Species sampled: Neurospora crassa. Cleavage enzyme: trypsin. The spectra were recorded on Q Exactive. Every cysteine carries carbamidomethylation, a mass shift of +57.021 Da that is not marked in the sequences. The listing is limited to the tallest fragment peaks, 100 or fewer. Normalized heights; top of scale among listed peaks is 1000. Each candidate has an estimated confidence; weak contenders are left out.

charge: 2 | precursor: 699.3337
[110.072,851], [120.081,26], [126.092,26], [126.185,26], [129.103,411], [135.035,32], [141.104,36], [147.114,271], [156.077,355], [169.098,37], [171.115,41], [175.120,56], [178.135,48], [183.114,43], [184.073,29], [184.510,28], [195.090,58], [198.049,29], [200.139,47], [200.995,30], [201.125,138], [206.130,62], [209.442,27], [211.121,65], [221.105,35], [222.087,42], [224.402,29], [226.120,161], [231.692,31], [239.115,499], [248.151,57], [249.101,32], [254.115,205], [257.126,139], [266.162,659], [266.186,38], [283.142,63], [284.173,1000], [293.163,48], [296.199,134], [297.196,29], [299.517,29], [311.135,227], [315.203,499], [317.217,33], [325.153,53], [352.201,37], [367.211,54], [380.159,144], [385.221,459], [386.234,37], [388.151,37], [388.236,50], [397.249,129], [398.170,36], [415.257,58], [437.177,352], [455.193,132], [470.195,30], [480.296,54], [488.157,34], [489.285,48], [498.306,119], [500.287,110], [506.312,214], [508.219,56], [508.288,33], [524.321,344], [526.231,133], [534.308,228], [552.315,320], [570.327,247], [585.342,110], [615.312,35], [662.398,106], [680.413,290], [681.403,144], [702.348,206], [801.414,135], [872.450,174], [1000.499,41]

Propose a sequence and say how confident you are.
(-17.03)-QAAGSGAAVSDNAPAK, 0.99

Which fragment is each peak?
129.10  y1-H2O
147.11  y1
200.14  y2-H2O
201.13  y2-NH3
226.12  a3
254.12  b3
283.14  a4
297.20  y3-H2O
311.14  b4
315.20  y3
380.16  b5-H2O
386.23  y4
388.15  int SDNA
398.17  b5
437.18  b6-H2O
455.19  b6
500.29  y5
508.22  b7-H2O
526.23  b7
615.31  y6
702.35  y7
801.41  y8
872.45  y9
1000.50  y11

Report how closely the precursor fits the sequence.
Calculation gives m/z 699.3364, hence an error of -3.9 ppm.

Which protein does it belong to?
DUF1687-domain-containing protein (NCU02595, Q7SG25), residues 33 to 48.

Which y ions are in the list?
y1, y3, y4, y5, y6, y7, y8, y9 and y11.